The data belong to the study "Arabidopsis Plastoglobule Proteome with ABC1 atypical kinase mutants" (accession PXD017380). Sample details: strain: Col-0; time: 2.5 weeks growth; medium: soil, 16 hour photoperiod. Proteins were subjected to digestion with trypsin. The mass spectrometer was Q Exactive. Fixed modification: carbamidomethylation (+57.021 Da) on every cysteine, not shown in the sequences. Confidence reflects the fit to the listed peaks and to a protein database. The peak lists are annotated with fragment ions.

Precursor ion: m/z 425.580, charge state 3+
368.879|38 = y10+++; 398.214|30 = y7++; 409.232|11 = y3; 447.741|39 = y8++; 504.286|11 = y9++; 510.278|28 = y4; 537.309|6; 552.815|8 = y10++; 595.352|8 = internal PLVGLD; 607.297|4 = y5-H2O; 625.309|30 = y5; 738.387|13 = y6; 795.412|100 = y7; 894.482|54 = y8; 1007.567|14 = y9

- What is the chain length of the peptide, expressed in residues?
  The peptide has 12 residues.

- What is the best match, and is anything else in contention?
  - GIPLVGLDTHPR [high, 99%]